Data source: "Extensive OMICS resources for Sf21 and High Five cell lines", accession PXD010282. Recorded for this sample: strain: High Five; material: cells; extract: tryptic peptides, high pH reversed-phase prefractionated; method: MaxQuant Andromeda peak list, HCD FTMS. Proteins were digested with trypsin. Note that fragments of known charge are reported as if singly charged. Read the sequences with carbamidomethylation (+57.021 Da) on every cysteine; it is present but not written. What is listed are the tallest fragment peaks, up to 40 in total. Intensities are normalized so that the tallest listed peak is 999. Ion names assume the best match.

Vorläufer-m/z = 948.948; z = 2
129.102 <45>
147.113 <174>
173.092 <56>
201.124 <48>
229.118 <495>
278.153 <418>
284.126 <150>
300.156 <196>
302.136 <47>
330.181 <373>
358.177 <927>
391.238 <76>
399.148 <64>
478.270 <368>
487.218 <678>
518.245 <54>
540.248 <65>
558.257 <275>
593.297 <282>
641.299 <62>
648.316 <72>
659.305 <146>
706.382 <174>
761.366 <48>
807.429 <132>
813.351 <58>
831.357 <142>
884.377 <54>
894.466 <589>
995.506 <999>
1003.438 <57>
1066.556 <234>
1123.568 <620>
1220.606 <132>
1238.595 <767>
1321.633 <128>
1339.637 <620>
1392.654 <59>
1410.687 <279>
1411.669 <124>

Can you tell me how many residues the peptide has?
18 residues in total.

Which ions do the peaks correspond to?
147.113: y1 | 278.153: y2 | 391.238: y3 | 478.270: y4 | 593.297: y5 | 706.382: y6 | 807.429: y7 | 894.466: y8 | 995.506: y9 | 1066.556: y10 | 1123.568: y11 | 1238.595: y12 | 1339.637: y13 | 1410.687: y14 | 358.177: b3 | 487.218: b4 | 558.257: b5 | 659.305: b6 | 831.357: b8 | 1003.438: b10 | 129.102: y1-H2O | 1321.633: y13-H2O | 761.366: y15-H2O^2+ | 540.248: b5-H2O | 641.299: b6-H2O | 884.377: b9-H2O | 330.181: a3 | 173.092: internal-AT | 201.124: internal-SI | 229.118: internal-VE | 284.126: internal-EAT-H2O | 300.156: internal-VEA | 302.136: internal-EAT

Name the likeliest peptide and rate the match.
[-17.0265]-QFVEATDGATSTLDSIMK
ID confidence: near certain